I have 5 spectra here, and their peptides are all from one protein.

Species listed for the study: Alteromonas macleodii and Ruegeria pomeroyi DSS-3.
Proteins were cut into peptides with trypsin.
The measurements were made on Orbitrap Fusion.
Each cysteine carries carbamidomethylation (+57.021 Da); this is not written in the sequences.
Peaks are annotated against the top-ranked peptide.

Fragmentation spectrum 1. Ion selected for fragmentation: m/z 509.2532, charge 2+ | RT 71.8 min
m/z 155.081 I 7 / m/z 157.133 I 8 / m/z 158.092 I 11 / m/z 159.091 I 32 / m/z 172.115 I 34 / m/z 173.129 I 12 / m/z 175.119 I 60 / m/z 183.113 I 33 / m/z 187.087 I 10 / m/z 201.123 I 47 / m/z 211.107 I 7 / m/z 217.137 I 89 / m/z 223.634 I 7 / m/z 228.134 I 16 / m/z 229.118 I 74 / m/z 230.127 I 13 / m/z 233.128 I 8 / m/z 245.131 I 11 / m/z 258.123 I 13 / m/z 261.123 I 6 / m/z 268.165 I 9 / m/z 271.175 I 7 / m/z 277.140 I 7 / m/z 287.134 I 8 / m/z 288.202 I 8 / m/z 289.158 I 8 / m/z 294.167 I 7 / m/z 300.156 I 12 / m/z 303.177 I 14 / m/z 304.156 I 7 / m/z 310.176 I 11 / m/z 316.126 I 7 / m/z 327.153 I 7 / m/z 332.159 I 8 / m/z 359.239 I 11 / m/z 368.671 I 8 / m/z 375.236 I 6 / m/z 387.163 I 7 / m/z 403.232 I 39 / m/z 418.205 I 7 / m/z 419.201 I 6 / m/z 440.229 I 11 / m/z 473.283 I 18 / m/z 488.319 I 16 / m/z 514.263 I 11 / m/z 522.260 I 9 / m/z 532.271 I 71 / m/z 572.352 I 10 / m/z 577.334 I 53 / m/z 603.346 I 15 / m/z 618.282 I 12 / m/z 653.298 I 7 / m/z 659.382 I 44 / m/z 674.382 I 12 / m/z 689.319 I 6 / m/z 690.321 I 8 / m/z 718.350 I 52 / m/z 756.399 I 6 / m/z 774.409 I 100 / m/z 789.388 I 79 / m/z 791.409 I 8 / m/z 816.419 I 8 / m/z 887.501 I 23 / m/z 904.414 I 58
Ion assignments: 175.119 [y(1)] | 403.232 [y(3)] | 532.271 [y(4)] | 718.350 [y(5)] | 789.388 [y(6)] | 904.414 [y(7)] | 229.118 [b(2)] | 300.156 [b(3)] | 158.092 [y(1)-NH3] | 287.134 [y(2)-NH3] | 514.263 [y(4)-H2O] | 258.123 [y(4)-NH3^2+] | 211.107 [b(2)-H2O] | 201.123 [a(2)] | 387.163 [int(AWE)] | 159.091 [imm(W)]
Peptide candidates:
#1 LDAWEVER (0.99)
Likely also present: MLDSVNALR (2+, m/z 509.77): 245.131 [b(2)] | 288.202 [y(2)] | 359.239 [y(3)] | 473.283 [y(4)] | 572.352 [y(5)] | 659.382 [y(6)] | 774.409 [y(7)]

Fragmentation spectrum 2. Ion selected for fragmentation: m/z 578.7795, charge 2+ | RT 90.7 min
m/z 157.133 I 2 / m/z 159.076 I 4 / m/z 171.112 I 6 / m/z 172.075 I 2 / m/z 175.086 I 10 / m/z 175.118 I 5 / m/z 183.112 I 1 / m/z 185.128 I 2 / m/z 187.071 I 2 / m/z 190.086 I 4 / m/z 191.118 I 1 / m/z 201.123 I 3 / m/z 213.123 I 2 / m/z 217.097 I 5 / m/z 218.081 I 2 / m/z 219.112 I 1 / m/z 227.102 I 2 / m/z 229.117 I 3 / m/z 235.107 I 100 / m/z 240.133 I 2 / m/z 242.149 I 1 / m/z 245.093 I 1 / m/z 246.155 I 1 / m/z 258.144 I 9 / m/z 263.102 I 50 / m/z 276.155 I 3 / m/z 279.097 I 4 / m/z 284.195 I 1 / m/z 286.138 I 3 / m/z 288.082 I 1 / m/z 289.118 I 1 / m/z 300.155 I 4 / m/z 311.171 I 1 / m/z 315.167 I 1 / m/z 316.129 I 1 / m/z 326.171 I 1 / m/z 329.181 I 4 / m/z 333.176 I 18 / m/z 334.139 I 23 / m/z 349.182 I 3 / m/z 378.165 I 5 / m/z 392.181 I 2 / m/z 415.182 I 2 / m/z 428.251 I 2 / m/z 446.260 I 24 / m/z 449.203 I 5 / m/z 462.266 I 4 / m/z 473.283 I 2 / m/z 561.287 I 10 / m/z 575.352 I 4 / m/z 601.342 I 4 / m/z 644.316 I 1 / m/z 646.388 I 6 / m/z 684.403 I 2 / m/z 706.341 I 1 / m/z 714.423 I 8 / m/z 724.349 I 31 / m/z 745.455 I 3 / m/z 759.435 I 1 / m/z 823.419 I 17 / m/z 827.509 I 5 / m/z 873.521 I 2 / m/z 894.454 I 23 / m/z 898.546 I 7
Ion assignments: 276.155 [y(2)] | 333.176 [y(3)] | 446.260 [y(4)] | 561.287 [y(5)] | 724.349 [y(6)] | 823.419 [y(7)] | 894.454 [y(8)] | 263.102 [b(2)] | 334.139 [b(3)] | 258.144 [y(2)-H2O] | 315.167 [y(3)-H2O] | 428.251 [y(4)-H2O] | 706.341 [y(6)-H2O] | 245.093 [b(2)-H2O] | 316.129 [b(3)-H2O] | 235.107 [a(2)] | 159.076 [int(GE-CO)] | 171.112 [int(AV)] | 187.071 [int(GE)] | 191.118 [int(FA-CO)] | 201.123 [int(DL-CO)] | 219.112 [int(FA)] | 229.117 [int(DL)] | 279.097 [int(YD)] | 286.138 [int(DLG)] | 300.155 [int(LGE)] | 378.165 [int(VYD)] | 392.181 [int(YDL)] | 415.182 [int(DLGE)] | 449.203 [int(AVYD)]
Peptide candidates:
#1 DFAVYDLGEK (0.99)
Likely also present: DGDTGSPEVQVAILSSR (3+, m/z 577.62): 175.118 [y(1)] | 288.082 [b(3)] | 349.182 [y(3)] | 462.266 [y(4)] | 575.352 [y(5)] | 646.388 [y(6)] | 745.455 [y(7)]

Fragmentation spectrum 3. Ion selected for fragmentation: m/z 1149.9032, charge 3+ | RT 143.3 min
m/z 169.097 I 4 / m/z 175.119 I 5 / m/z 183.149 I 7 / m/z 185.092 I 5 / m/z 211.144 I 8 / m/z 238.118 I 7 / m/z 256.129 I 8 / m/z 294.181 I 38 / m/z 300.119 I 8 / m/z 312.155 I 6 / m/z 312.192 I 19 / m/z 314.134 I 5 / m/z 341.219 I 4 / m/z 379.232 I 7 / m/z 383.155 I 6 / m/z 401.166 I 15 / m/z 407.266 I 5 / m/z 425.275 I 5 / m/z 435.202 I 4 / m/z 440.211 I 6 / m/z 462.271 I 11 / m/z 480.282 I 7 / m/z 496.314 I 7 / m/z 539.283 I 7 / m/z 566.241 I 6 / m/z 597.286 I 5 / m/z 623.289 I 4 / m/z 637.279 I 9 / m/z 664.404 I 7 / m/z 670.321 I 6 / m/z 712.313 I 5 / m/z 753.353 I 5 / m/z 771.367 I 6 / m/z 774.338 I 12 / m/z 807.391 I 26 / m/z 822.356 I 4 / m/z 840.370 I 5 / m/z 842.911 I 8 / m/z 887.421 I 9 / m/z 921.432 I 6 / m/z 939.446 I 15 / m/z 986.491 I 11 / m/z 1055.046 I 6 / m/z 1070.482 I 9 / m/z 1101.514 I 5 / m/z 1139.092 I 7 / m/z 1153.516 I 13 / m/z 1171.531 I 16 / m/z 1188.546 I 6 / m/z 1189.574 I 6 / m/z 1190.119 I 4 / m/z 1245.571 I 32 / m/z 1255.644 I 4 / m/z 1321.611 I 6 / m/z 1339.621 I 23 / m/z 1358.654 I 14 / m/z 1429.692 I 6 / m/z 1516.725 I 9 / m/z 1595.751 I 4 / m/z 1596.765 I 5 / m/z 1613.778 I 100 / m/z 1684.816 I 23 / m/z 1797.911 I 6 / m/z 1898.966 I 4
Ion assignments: 175.119 [y(1)] | 435.202 [y(3)] | 566.241 [y(4)] | 637.279 [y(5)] | 774.338 [y(6)] | 887.421 [y(7)] | 986.491 [y(8)] | 1101.514 [y(9)] | 1188.546 [y(10)] | 1245.571 [y(11)] | 623.289 [y(11)^2+] | 1358.654 [y(12)] | 1429.692 [y(13)] | 1516.725 [y(14)] | 1613.778 [y(15)] | 807.391 [y(15)^2+] | 1684.816 [y(16)] | 842.911 [y(16)^2+] | 1797.911 [y(17)] | 1055.046 [y(20)^2+] | 1139.092 [y(22)^2+] | 185.092 [b(2)] | 300.119 [b(3)] | 401.166 [b(4)] | 597.286 [b(6)] | 712.313 [b(7)] | 840.370 [b(8)] | 939.446 [b(9)] | 1070.482 [b(10)] | 1171.531 [b(11)] | 1339.621 [b(13)] | 383.155 [b(4)-H2O] | 822.356 [b(8)-H2O] | 921.432 [b(9)-H2O] | 1153.516 [b(11)-H2O] | 1321.611 [b(13)-H2O] | 169.097 [int(PA)] | 183.149 [int(PL-CO)] | 211.144 [int(PL)] | 238.118 [int(APS-H2O)] | 256.129 [int(APS)] | 294.181 [int(PLT-H2O)] | 312.155 [int(PVD)] | 312.192 [int(PLT)] | 314.134 [int(PDT)] | 379.232 [int(PAPL)] | 425.275 [int(PLTL)] | 440.211 [int(PVDQ)] | 480.282 [int(PAPLT)] | 496.314 [int(PLTLA)] | 539.283 [int(PVDQV)] | 670.321 [int(PVDQVM)]
Peptide candidates:
#1 SPDTPVDQVMTPAPLTLAPSAIGSDVLHAMMER (0.99)

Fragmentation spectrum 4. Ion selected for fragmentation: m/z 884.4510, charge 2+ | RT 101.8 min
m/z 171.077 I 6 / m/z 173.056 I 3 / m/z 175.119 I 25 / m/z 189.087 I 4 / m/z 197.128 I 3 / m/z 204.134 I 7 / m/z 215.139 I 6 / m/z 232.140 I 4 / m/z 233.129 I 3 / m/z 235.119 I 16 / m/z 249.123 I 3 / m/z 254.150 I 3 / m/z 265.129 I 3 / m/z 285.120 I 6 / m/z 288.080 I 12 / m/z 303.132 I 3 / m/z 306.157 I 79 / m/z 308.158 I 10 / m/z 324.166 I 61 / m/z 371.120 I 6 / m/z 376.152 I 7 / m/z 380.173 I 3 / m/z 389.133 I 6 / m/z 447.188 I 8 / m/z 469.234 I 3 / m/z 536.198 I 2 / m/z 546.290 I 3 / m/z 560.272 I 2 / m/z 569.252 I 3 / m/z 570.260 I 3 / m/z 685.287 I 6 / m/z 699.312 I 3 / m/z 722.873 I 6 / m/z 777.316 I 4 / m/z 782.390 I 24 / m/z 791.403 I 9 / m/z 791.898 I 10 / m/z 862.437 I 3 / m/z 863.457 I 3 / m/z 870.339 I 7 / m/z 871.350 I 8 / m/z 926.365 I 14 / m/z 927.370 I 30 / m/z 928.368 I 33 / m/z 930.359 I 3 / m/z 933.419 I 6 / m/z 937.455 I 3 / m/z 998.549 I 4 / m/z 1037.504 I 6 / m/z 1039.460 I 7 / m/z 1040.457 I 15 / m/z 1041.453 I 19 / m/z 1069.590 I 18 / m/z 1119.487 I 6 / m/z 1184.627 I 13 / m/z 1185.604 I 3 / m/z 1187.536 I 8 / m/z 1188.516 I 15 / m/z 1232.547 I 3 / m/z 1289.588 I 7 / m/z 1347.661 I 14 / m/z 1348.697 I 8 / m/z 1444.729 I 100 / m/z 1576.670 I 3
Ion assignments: 175.119 [y(1)] | 546.290 [y(4)] | 998.549 [y(8)] | 1069.590 [y(9)] | 1184.627 [y(10)] | 1347.661 [y(11)] | 1444.729 [y(12)] | 722.873 [y(12)^2+] | 791.403 [y(13)^2+] | 324.166 [b(3)] | 699.312 [b(6)] | 782.390 [y(13)-H2O^2+] | 306.157 [b(3)-H2O] | 235.119 [int(HP)] | 376.152 [int(PYD)] | 447.188 [int(PYDA)] | 560.272 [int(PYDAL)] | 791.898 [y(13)^2+ M+1]
Peptide candidates:
#1 SVHPYDALPLEELER (0.99)

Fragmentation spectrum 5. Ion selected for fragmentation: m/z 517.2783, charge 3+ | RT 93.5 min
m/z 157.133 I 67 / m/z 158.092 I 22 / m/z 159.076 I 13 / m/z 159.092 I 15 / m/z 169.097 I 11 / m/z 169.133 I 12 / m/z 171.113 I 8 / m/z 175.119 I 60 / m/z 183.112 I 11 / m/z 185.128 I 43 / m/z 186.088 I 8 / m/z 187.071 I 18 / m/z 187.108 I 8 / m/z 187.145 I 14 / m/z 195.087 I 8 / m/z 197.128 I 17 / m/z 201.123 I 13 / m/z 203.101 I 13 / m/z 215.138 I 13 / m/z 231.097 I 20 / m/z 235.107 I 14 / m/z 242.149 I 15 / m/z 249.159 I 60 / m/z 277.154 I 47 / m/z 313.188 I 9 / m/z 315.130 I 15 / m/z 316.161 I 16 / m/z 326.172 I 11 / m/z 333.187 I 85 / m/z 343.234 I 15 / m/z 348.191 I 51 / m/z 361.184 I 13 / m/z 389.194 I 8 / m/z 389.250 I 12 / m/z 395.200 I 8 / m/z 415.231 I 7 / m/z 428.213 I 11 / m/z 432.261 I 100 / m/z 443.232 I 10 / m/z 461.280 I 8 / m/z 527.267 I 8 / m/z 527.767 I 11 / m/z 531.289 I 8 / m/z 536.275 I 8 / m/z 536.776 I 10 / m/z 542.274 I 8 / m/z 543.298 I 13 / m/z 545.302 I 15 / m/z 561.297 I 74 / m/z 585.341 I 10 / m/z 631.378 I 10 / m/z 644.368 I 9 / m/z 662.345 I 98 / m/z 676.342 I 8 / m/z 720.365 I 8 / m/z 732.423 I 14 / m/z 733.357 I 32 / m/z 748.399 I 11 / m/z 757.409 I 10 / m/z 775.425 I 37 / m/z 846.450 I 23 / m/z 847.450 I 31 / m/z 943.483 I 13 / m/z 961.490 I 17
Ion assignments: 175.119 [y(1)] | 333.187 [y(3)] | 432.261 [y(4)] | 561.297 [y(5)] | 662.345 [y(6)] | 775.425 [y(7)] | 961.490 [y(9)] | 277.154 [b(2)] | 348.191 [b(3)] | 158.092 [y(1)-NH3] | 316.161 [y(3)-NH3] | 415.231 [y(4)-NH3] | 943.483 [y(9)-H2O] | 536.275 [y(10)-H2O^2+] | 249.159 [a(2)] | 157.133 [int(AL-CO)] | 159.076 [int(GT)] | 185.128 [int(AL)] | 186.088 [int(QG)] | 187.071 [int(GE)] | 187.145 [int(LT-CO)] | 197.128 [int(LT-H2O)] | 203.101 [int(TE-CO)] | 215.138 [int(LT)] | 231.097 [int(TE)] | 235.107 [int(YA)] | 242.149 [int(LQ)] | 313.188 [int(ALQ)] | 315.130 [int(QGE)] | 428.213 [int(LQGE)] | 536.776 [y(10)-H2O^2+ M+1]
Peptide candidates:
#1 IYALQGELTEVGTR (0.99)
Likely also present: IGHSPLDVVAWHGNYAPVK (4+, m/z 515.77): 171.113 [b(2)] | 343.234 [y(3)] | 395.200 [b(4)] | 720.365 [b(7)] | 748.399 [y(7)]

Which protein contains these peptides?
Nucleotidyltransferase/CBS/cyclic nucleotide-binding domain protein (SPO1809, Q5LSF9, Ruegeria pomeroyi).

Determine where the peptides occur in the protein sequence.
SVHPYDALPLEELER (14-28), LDAWEVER (33-40), DFAVYDLGEK (41-50), SPDTPVDQVMTPAPLTLAPSAIGSDVLHAMMER (203-235), IYALQGELTEVGTR (510-523).

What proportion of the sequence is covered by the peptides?
The coverage comes to 80 of 607 residues, or 13%.